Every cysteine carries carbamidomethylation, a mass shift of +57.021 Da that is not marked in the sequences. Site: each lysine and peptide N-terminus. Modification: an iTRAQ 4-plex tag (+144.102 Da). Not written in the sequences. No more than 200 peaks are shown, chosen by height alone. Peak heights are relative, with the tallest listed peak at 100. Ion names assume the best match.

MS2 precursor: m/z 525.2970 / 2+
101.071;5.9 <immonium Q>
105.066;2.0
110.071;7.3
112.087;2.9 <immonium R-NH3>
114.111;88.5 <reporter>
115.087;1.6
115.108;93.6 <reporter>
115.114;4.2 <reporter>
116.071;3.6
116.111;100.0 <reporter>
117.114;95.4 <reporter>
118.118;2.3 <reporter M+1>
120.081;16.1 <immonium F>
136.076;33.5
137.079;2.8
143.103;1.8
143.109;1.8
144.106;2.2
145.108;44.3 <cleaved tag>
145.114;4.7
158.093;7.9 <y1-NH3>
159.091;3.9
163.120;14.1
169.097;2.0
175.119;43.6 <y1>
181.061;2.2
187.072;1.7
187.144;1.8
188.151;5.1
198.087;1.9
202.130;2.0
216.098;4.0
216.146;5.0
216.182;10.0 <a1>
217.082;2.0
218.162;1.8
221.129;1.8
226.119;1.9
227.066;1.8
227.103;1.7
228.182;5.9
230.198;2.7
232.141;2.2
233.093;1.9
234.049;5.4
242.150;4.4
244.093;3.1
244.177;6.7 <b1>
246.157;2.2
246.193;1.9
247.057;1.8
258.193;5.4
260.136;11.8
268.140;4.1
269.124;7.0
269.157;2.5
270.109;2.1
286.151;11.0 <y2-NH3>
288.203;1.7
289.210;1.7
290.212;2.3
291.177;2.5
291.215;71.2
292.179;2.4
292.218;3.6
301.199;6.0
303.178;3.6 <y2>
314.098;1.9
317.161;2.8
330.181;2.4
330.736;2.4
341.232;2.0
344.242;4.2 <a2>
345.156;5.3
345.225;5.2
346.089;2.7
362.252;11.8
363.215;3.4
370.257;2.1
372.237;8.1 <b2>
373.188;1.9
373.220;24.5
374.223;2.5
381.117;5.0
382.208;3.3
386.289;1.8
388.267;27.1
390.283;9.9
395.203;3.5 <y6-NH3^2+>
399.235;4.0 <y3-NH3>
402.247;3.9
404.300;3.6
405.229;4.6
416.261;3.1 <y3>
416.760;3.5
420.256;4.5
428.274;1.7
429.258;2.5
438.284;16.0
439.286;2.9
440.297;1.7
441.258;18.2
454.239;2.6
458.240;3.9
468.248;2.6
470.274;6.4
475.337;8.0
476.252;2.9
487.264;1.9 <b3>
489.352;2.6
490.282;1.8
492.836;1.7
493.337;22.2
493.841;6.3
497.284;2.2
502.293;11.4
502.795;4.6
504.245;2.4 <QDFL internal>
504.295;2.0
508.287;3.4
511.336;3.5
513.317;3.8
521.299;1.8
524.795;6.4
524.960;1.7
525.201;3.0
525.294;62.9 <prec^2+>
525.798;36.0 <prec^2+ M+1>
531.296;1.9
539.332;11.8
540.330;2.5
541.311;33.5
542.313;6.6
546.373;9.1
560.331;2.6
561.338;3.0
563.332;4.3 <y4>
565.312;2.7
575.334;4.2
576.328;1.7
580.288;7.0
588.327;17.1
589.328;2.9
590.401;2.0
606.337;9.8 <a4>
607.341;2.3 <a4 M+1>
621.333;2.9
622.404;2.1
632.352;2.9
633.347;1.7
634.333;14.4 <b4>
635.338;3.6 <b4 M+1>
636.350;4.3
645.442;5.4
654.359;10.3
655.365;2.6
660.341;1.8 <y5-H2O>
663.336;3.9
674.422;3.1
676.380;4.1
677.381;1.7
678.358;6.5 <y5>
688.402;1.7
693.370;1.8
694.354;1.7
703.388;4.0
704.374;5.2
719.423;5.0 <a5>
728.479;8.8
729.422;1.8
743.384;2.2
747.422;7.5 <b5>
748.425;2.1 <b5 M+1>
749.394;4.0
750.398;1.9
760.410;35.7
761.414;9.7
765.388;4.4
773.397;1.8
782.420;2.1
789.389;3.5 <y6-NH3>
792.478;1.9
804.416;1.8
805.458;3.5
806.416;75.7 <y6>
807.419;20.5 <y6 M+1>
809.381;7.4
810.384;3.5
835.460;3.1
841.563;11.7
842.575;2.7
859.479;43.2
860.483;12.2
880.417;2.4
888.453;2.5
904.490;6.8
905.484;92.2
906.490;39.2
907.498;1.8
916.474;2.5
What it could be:
- VQDFLQR [0.99]
Error: +0.7 ppm
Order taken from the database: none

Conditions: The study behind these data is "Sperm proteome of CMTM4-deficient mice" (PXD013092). The sample under study is from Mus musculus. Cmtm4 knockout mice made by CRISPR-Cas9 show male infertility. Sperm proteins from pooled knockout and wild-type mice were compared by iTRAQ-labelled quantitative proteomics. The protein sample was treated with trypsin for digestion. Acquired on Q Exactive.